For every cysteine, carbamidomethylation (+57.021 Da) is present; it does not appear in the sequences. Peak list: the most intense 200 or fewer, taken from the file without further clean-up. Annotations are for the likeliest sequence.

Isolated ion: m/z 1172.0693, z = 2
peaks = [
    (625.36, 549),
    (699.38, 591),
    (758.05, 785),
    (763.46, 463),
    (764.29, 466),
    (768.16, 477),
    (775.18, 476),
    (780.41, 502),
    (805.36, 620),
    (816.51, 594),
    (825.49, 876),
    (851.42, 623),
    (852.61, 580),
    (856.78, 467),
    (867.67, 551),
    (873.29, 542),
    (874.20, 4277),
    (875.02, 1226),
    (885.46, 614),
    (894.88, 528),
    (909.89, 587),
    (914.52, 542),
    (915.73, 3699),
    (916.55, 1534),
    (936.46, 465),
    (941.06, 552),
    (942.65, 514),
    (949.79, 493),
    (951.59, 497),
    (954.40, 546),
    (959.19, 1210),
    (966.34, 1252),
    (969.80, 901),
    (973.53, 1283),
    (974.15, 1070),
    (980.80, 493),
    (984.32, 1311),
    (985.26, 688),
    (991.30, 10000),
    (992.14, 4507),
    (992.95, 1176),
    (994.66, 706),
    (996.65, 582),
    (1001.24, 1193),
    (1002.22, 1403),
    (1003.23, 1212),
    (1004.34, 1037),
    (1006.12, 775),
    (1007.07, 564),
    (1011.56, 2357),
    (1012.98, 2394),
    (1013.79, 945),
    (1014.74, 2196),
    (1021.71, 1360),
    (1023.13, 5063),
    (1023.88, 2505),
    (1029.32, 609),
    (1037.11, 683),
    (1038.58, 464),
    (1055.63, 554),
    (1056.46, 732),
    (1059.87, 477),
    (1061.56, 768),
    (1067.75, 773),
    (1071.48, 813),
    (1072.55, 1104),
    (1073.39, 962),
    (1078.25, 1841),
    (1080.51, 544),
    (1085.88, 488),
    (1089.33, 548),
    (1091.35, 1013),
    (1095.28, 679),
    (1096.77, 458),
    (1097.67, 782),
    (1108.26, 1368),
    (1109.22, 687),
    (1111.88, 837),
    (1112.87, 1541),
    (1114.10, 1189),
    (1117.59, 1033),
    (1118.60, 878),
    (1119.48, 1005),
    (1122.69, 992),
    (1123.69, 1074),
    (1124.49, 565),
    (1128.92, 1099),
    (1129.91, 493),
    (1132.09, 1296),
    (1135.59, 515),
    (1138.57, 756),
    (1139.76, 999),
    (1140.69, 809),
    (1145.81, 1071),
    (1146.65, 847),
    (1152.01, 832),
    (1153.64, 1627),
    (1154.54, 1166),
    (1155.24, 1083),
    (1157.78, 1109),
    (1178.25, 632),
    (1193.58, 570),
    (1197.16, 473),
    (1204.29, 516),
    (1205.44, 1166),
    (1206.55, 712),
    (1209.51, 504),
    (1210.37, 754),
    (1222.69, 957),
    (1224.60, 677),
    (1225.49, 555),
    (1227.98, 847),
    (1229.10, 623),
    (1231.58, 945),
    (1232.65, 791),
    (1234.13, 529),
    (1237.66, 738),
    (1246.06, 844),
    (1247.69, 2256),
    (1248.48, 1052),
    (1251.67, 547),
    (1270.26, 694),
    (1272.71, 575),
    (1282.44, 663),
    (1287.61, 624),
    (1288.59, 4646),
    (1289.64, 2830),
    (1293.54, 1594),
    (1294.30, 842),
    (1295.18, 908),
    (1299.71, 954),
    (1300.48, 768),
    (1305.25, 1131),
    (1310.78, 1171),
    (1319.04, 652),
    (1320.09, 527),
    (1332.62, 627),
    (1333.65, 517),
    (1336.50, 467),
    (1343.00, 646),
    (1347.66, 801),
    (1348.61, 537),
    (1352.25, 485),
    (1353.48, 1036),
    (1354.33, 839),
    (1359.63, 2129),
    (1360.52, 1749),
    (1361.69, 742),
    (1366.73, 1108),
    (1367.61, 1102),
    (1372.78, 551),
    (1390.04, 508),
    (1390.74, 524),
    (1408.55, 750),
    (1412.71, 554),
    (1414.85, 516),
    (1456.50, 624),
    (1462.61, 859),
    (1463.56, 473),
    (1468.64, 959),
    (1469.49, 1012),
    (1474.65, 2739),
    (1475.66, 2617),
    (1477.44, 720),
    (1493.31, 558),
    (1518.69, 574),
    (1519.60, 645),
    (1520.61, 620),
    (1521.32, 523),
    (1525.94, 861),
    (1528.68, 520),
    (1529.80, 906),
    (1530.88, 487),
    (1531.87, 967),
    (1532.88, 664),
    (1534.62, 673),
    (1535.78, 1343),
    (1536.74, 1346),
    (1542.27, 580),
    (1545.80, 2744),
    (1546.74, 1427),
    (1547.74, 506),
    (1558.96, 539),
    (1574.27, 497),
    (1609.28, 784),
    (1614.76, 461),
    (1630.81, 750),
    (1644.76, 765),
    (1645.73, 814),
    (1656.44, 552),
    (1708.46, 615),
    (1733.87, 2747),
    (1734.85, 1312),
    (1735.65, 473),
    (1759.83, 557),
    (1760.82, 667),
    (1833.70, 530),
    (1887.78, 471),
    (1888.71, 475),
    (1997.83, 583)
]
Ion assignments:
y12	1288.59
y12 13C	1289.64
y15	1545.80
y14	1474.65
y14 13C	1475.66
y9	1011.56
y13	1359.63
y13 13C	1360.52
y15 13C	1546.74
y19^2	1001.24
y11	1231.58
y7	825.49
y16 13C	1645.73
y11 13C	1232.65
y16	1644.76
y17 13C	1760.82
b16 13C	1519.60
b14	1332.62
b9-H2O	851.42
b7	699.38
b16	1518.69
y17	1759.83
b11	1055.63
y5	625.36
y8	954.40
y15-NH3	1528.68
b14 13C	1333.65
b8-H2O	780.41
y8-H2O	936.46
b11-NH3	1038.58
Candidates, best first: {"ASLALQDVADAGGYGESLDYTVK": "highly likely"}
Molecular formula: C102H159N25O38 | Calculated mass: 2342.1278 Da | Precursor mass error: -1.6 ppm | Intensity explained: 18% | Backbone bonds with an ion: 12 of 22 | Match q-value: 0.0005 | From protein: C2 domain-containing protein (KP509_11G063500, A0A8T2TQ25) | Residues: 114-136 | Protein's organism: Ceratopteris richardii | Neutral mass: 2342.124 Da

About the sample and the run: Origin (species): Ceratopteris richardii. Sample details: run type: fraction series; material: frond extract; extract: native extract, size exclusion chromatography. The peptides result from digestion with trypsin. Note that the instrument was Orbitrap Fusion. Low-resolution MS/MS; allow 0.5 m/z on fragment masses.